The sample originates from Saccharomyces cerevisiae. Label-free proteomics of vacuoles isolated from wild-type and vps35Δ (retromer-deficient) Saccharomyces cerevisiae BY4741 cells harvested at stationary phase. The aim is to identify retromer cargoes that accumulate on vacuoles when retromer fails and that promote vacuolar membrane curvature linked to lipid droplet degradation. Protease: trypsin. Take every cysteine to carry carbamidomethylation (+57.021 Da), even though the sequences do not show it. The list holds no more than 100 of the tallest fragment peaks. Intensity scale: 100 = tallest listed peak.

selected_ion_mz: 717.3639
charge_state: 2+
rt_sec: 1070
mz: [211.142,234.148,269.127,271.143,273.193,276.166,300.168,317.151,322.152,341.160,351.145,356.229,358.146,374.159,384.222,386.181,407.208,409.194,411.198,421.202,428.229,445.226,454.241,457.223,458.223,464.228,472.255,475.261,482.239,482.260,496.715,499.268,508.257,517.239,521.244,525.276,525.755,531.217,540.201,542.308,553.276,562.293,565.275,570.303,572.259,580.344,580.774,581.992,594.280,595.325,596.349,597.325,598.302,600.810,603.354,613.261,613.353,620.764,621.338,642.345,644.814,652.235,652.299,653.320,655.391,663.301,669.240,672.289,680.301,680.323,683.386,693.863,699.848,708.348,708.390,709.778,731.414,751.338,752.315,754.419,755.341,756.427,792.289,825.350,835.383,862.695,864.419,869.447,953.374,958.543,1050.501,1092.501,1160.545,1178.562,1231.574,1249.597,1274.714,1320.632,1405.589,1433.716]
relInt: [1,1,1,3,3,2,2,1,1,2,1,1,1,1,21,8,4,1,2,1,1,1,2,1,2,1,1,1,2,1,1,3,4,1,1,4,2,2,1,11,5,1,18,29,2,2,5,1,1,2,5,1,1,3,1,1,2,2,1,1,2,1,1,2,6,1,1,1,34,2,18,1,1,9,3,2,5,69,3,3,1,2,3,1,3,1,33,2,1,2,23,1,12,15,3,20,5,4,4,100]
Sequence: LAAQWLADGTMTR, firm
Mods: none
Formula: C62H100N18O19S
Calculated monoisotopic mass: 1432.7133 Da
Precursor error: -0.0 ppm
Cleavages seen: 11 of 12
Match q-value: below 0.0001
Protein: Uncharacterized protein YFR018C (YFR018C, P43599)
Taxon: Saccharomyces cerevisiae
Observed mass: 1432.713 Da
Residues whose order the peaks leave open: T12-R13
Peak identities:
  271.143 int. AAQ
  276.166 y2
  300.168 int. WL
  356.229 a4
  384.222 b4
  386.181 int. AQW
  407.208 y3
  428.229 int. QWL
  457.223 int. AAQW
  499.268 int. AQWL
  508.257 y4
  517.239 y9-NH3^2
  525.755 y9^2
  542.308 a5
  553.276 b5-NH3
  565.275 y5
  570.303 b5
  580.774 y10-H2O^2
  652.299 y12-NH3^2
  655.391 a6
  680.301 y6
  683.386 b6
  708.348 precursor-H2O^2
  751.338 y7
  754.419 b7
  864.419 y8
  869.447 b8
  1050.501 y9
  1160.545 y10-H2O
  1178.562 y10
  1231.574 y11-H2O
  1249.597 y11
  1320.632 y12
  1433.716 precursor